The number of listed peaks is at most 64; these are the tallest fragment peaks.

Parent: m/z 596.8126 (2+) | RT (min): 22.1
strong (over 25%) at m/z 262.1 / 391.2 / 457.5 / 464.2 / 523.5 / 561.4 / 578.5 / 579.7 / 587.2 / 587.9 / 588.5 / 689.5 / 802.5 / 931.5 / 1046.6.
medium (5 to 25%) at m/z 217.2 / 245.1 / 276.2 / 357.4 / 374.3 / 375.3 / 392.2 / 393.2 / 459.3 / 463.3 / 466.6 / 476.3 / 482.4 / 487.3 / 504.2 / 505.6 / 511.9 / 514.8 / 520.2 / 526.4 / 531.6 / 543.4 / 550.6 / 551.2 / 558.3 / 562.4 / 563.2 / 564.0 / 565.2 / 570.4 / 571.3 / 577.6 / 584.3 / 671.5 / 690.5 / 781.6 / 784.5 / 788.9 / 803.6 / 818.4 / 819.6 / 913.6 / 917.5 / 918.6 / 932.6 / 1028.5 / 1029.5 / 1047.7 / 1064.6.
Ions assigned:
- 276.2: y2+ +EK
- 375.3: y3+ +V
- 561.4: y5+ +GE
- 689.5: y6+ +K
- 802.5: y7+ +I
- 931.5: y8+ +E
- 466.6: y8++
- 523.5: y9++ +N
- 262.1: b2+ +FN
- 391.2: b3+ +E
- 818.4: b7+
- 917.5: b8+ +V
- 1046.6: b9+ +E
- 357.4: y3-H2O+
- 543.4: y5-H2O+
- 784.5: y7-H2O+
- 913.6: y8-H2O+
- 245.1: b2-NH3+
- 374.3: b3-NH3+
- 1029.5: b9-NH3+
- 476.3: a4+
- 487.3: b4-NH3+ or y4-NH3+
- 504.2: y4+ or b4+
- 587.9: parent-H2O++
- 392.2: b3+ isotope
- 562.4: y5+ isotope
- 690.5: y6+ isotope
- 803.6: y7+ isotope
- 819.6: b7+ isotope
- 918.6: b8+ isotope
- 932.6: y8+ isotope
- 1047.7: b9+ isotope
Match: FNEIKGEVEK 99%
Modifications: none
Molecular formula: C53H85N13O18
Theoretical neutral mass: 1191.6136 Da
Explained intensity: 58%
Precursor neutral mass: 1191.611 Da
Order not fixed by the main ion series: G6-E7

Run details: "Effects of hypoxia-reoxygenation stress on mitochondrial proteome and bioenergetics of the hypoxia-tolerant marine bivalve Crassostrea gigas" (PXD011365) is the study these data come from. The sample was taken from Magallana gigas. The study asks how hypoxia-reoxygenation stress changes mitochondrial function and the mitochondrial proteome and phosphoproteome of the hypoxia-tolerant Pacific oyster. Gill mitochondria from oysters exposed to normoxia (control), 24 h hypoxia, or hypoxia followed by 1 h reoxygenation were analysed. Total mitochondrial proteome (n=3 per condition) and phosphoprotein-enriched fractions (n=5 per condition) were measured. Experimental condition: material: gill mitochondria. Protein digestion was performed with trypsin. Ion dissociation was performed by CID. Fragment masses are of low resolution, good to about 0.5 m/z.